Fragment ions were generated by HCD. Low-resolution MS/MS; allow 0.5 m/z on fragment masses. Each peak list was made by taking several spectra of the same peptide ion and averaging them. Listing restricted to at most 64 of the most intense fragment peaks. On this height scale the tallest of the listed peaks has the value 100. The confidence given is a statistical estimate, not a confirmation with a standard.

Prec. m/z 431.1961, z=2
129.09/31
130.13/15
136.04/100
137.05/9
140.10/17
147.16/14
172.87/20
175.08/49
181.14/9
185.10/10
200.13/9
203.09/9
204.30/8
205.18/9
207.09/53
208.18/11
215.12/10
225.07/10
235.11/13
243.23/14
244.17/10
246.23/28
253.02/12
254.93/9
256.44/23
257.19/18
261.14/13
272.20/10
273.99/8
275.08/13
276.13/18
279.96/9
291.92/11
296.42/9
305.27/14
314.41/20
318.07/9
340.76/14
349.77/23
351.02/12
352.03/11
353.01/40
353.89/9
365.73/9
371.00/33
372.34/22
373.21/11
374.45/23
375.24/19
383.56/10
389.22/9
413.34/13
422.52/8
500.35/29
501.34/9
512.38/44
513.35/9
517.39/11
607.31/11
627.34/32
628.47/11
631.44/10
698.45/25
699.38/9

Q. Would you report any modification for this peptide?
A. None.

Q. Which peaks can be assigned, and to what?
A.
- 175.08: y1
- 246.23: y2
- 512.38: y4
- 627.34: y5
- 698.45: y6
- 235.11: b2
- 207.09: a2
- 422.52: parent-H2O^2+
- 513.35: y4 M+1
- 628.47: y5 M+1
- 699.38: y6 M+1

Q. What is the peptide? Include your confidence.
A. YADHEAR (confident)

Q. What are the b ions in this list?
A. b2.

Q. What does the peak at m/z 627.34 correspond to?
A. The peak at m/z 627.34 comes from y5, that is, the last 5 residues (DHEAR), charge 1+.

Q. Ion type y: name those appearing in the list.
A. y1, y2, y4, y5 and y6.